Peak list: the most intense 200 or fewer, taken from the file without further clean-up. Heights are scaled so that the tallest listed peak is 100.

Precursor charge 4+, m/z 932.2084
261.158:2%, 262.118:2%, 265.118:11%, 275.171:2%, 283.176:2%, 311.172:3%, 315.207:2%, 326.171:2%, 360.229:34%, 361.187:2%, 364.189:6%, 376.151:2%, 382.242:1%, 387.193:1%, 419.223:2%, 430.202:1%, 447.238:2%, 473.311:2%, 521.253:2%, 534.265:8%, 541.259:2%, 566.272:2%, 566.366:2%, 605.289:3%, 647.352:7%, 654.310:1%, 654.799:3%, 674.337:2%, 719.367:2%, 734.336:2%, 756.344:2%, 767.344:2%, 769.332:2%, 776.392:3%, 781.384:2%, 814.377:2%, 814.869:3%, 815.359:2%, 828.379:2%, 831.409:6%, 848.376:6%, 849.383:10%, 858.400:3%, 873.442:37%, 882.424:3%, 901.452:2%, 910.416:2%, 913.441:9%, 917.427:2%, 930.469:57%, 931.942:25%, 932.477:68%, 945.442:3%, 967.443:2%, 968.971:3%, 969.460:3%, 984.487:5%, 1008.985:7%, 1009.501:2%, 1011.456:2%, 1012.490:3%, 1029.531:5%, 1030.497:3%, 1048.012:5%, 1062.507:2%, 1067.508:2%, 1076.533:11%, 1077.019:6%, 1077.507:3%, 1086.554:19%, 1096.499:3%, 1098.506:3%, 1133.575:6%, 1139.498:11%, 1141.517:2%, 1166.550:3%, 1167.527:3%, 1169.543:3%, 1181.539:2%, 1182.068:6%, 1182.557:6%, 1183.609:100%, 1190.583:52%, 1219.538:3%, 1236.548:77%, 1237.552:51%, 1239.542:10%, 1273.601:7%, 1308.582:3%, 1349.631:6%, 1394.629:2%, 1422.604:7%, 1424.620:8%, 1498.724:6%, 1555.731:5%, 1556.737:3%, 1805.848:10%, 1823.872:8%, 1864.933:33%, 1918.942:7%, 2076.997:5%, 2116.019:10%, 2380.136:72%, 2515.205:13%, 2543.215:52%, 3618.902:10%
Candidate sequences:
  TYVLQNQHGQITDTHSISAGLDYPGVGPELSNWK: 99%
PTMs: none | Formula: C165H249N45O54 | Calculated monoisotopic mass: 3724.8122 Da | Error: -2.1 ppm | Taxon: Sordaria macrospora
Peak assignments:
265.118	b2
311.172	internal-PGVG
364.189	b3
376.151	internal-DYP
430.202	y3-NH3
447.238	y3
521.253	b9^2
534.265	y4
541.259	internal-PELSN
647.352	y5
719.367	b6
776.392	y6
873.442	y7
913.441	y8-NH3
930.469	y8
967.443	b8-NH3
968.971	b17^2
984.487	b8
1012.490	b18^2
1029.531	y9
1048.012	b19^2
1067.508	b20-H2O^2
1076.533	b20^2
1086.554	y10
1182.068	b22-NH3^2
1183.609	y11
1190.583	b22^2
1498.724	b13
1805.848	b16-H2O
1823.872	b16
1918.942	b17-H2O
2076.997	b19-H2O
2380.136	b22
2515.205	a23
2543.215	b23

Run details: Taxonomy: Sordaria macrospora. Mycelium grown 3 d in liquid BMM; anti-TagRFP-T immunoprecipitation on Protein G Dynabeads; SDS-PAGE, lanes cut into 4 pieces, tryptic in-gel digestion, C18 StageTips; nanoLC C18 94 min gradient, Q Exactive HF, top10 HCD DDA; MaxQuant LFQ. Conditions of this sample: material: mycelium; medium: biomalt maize medium (BMM), liquid; time: 3 days growth; extract: anti-TagRFP-T pulldown, in-gel tryptic digest. Digestion was done with trypsin. Spectra from Q Exactive HF. Peaks come from MaxQuant's processed lists, in which most multiply charged fragments are given as 1+.